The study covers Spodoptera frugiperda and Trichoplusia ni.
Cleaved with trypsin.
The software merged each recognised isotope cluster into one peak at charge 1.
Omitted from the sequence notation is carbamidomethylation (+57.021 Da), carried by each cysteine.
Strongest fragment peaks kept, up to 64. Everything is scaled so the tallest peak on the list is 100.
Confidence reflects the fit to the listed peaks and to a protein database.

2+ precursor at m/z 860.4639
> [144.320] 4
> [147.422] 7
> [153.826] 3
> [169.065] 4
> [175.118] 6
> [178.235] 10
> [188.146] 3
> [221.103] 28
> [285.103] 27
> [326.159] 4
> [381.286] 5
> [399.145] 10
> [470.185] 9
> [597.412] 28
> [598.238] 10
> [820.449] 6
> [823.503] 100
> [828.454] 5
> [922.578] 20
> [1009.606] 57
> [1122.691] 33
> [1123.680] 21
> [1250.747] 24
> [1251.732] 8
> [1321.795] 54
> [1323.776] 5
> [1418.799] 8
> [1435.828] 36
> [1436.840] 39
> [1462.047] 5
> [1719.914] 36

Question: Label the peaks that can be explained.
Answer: y1 175.12, b2-CH4SO 221.10, b2 285.10, b3 399.15, b4 470.19, y5 597.41, b5 598.24, y7 823.50, y8 922.58, y9 1009.61, y10 1122.69, y11 1250.75, y12 1321.80, y13-NH3 1418.80, y13 1435.83, y13 isotope 1436.84, precursor 1719.91

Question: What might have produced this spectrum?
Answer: M(ox)HNAQLSVPEPVILR [secure]

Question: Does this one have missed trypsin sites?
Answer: No missed cleavages.

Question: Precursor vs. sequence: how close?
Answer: Calc. m/z 860.4642, error -0.3 ppm.

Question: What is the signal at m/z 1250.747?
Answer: m/z 1250.747 is labelled y11, which refers to the last 11 residues (QLSVPEPVILR), charge 1+.